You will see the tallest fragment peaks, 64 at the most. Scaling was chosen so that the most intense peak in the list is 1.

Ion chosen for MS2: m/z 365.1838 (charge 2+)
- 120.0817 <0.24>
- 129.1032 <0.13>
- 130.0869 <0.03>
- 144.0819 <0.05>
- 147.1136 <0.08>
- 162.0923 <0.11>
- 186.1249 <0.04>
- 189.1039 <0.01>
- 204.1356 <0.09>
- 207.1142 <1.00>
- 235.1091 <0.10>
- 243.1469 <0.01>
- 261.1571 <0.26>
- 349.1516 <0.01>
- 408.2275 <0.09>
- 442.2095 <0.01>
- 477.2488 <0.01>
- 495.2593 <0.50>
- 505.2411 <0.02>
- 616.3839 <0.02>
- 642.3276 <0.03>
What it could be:
#1 SFSFGGK: 99%
Formula: C34H48N8O10
Monoisotopic mass: 728.3493 Da
Precursor mass error: +5.1 ppm
Share of listed intensity explained: 92%
Residues whose order the peaks leave open: none
Matched peaks:
imm. F: 120.0817
y(1)-H2O: 129.1032
y(1)-NH3: 130.0869
y(1): 147.1136
y(2)-H2O: 186.1249
y(2): 204.1356
a(2): 207.1142
b(2): 235.1091
y(3)-H2O: 243.1469
y(3): 261.1571
internal SFGG: 349.1516
y(4): 408.2275
y(5)-H2O: 477.2488
y(5): 495.2593
y(6): 642.3276

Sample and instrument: Species: Homo sapiens. Fragmentation: HCD.